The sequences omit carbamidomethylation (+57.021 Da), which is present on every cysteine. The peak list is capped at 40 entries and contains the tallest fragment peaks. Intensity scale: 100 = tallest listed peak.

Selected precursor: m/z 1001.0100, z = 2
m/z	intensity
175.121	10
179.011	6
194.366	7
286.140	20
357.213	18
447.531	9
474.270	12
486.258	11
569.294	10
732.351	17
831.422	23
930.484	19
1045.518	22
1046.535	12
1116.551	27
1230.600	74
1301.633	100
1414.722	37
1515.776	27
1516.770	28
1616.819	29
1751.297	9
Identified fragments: y1 = 175.12, y4 = 474.27, y6 = 732.35, y7 = 831.42, y8 = 930.48, y9 = 1045.52, y10 = 1116.55, y11 = 1230.60, y12 = 1301.63, y13 = 1414.72, y14 = 1515.78, y15 = 1616.82, b3 = 286.14, b5 = 486.26, b6-18 = 569.29, y14 13C = 1516.77
Peptide: LGDVTTLANADVVQ[+0.9840]EIADR - 95%
Mods: deamidation on Q14
Elemental formula: C84H141N23O33
Calculated monoisotopic mass: 2000.0062 Da
Mass error: -0.4 ppm
Explained intensity: 88%
Cleavages seen: 13 of 18
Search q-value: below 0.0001
Protein match: Acetate--CoA ligase (acsA2, A0A0D8FRT3)
Residues: 631-649
Observed mass: 2000.005 Da
Order taken from the database: L1-D3, Q14-E15, I16-D18

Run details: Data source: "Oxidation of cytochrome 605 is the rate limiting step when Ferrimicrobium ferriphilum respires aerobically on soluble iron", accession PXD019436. Species sampled: Ferrimicrobium acidiphilum DSM 19497. Recorded for this sample: strain: DSM 19497; material: cells. Digestion: trypsin. Fragmentation by HCD; spectra measured on Orbitrap Fusion.